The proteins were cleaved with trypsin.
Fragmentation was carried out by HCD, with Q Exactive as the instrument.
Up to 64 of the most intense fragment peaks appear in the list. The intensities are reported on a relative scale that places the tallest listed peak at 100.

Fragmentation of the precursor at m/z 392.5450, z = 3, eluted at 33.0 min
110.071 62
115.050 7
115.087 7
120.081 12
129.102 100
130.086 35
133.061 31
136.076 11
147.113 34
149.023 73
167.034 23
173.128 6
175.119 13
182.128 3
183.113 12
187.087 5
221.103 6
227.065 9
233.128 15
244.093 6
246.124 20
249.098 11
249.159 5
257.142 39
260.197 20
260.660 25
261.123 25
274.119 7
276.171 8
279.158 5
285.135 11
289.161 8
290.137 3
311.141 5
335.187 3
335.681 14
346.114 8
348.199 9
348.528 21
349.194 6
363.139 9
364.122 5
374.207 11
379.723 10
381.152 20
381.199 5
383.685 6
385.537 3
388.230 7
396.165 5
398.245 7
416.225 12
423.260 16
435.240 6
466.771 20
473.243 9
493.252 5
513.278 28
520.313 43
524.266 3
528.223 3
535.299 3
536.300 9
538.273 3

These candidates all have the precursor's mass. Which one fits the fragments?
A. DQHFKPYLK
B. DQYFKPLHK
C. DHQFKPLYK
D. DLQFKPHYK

Candidate A. Number of matched b and y ions: 10 for A, 3 for B, 7 for C and 1 for D.

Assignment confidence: secure
Fragment ions:
110.07,immonium H
120.08,immonium F
129.10,y1-H2O
130.09,y1-NH3
136.08,immonium Y
147.11,y1
227.07,b2-NH3
244.09,b2
260.20,y2
260.66,y4^2+
363.14,b3-H2O
364.12,b3-NH3
374.21,int. PYL
381.15,b3
398.25,y6^2+
423.26,y3
466.77,y7^2+
520.31,y4
528.22,b4